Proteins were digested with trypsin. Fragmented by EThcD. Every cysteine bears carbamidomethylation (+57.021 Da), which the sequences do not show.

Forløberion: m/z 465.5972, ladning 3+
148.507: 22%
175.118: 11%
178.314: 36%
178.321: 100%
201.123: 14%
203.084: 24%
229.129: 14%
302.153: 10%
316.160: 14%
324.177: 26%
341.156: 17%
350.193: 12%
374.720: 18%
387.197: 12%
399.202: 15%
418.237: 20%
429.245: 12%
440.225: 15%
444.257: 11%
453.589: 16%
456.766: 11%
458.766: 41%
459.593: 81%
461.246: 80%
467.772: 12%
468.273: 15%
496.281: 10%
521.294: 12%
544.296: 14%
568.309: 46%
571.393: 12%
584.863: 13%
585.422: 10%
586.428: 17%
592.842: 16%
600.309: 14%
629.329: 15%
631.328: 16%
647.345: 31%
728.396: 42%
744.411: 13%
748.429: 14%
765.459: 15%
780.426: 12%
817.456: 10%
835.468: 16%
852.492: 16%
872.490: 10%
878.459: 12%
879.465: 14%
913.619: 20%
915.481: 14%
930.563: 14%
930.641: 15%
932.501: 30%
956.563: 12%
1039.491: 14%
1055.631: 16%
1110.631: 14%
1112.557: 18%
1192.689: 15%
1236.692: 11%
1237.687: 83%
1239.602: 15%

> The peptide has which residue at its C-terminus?
Arginine, i.e. R.

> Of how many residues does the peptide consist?
Length: 13 residues.

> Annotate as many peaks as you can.
y_1 (175.118), y_4 (461.246), y_6 (647.345), y_6^2 (324.177), z_5 (544.296), z_6 (631.328), z_7 (744.411), z_9 (956.563), z_10 (1055.631), z_11 (1192.689), b_7 (748.429), b_7^2 (374.720), b_8 (835.468), b_8^2 (418.237), b_9^2 (467.772), b_10^2 (496.281), c_3 (341.156), c_4 (440.225), c_7 (765.459), c_8 (852.492), c_12 (1237.687), y_3-NH3 (387.197), y_6-H2O (629.329), b_8-H2O (817.456), b_9-H2O^2 (458.766), precursor-H2O^3 (459.593), internal LS (201.123)

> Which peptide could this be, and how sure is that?
EGHVVILSVGTQR
Chance of being right: 99%